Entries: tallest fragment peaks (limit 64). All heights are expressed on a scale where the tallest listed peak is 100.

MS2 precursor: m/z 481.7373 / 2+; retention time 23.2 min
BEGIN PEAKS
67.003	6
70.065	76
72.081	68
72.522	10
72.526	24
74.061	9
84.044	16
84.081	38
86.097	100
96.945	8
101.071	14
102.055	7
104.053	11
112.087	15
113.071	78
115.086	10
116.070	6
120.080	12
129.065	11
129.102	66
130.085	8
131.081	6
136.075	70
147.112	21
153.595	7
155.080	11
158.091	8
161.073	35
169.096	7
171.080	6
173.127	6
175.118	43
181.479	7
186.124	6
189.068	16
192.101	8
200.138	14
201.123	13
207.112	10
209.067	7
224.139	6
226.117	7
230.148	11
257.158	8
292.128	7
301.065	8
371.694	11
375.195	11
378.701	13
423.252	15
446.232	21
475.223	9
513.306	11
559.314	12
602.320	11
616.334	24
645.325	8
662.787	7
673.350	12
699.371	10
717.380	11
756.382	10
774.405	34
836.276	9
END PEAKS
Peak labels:
| m/z | ion |
|---|---|
| 175.118 | y1+ +R |
| 375.195 | y3+ +AE |
| 446.232 | y4+ +A |
| 559.314 | y5+ +L |
| 616.334 | y6+ +G |
| 717.380 | y7+ +T |
| 774.405 | y8+ +G |
| 189.068 | b2+ +GM |
| 158.091 | y1-NH3+ |
| 699.371 | y7-H2O+ |
| 378.701 | y8-H2O++ |
| 161.073 | a2+ |
| 74.061 | immonium T |
| 84.044 | immonium E-H2O |
| 86.097 | immonium L/I |
| 102.055 | immonium E |
| 104.053 | immonium M |
| 112.087 | immonium R-NH3 |
Call: GMGTGLAAER - high
Elemental formula: C38H67N13O14S | Share of listed intensity explained: 34% | Bond coverage: 7 of 9 | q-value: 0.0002 | Protein match: Arginine biosynthesis bifunctional protein ArgJ (argJ, A0A0K2GBD1) | Protein positions: 348-357 | Taxon: Nitrospira moscoviensis | Neutral mass: 961.460 Da

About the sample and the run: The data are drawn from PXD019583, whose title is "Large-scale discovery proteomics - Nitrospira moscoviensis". The biological source of the sample is Nitrospira moscoviensis. Recorded for this sample: run type: fraction series; strain: M-1; genome: NZ_CP011801.1; material: cells; medium: NOB mineral salts medium with nitrite; setting: membrane bioreactor, steady state; extract: soluble protein fraction, high pH reversed-phase fractionated; fraction: high pH fraction 2. The sample was digested using trypsin. Recorded on Q Exactive.